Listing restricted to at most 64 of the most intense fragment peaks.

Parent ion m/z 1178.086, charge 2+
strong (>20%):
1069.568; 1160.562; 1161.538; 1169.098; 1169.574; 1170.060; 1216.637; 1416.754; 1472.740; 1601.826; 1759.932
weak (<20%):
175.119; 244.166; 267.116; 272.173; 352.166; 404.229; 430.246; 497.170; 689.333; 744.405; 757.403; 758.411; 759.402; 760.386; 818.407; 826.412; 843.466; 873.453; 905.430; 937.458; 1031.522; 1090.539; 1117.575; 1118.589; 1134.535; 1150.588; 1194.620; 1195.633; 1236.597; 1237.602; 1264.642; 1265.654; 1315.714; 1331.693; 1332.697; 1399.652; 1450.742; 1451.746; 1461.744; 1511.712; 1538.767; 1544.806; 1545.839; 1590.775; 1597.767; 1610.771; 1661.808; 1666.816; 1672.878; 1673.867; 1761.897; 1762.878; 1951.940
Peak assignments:
prec-NH3++: 1169.574
y10: 1069.568
y11: 1216.637
y16: 1601.826
y13: 1416.754
y2: 244.166
y7: 744.405
y3: 430.246
b4: 497.170
a2: 267.116
y12: 1315.714
y17: 1672.878
y15: 1544.806
y8: 843.466
Peptide candidates: {"YMSDVSAGGATVFPEVGASVWPK": 0.90}
Formula: C107H159N25O33S; Calculated monoisotopic mass: 2354.1253 Da; Bonds covered: 12 of 22; Protein: Prolyl 4-hydroxylase subunit alpha-1 (P4HA1, P13674); Residues: 456-478; Species: Homo sapiens; Cleavage: one end was not made by the enzyme

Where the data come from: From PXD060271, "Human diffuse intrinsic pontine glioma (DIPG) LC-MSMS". Sample from Homo sapiens. Experimental condition: material: cells; extract: anti-Flag immunoprecipitation. Proteins were proteolysed with trypsin. Acquisition details: instrument Q Exactive HF, fragmentation HCD.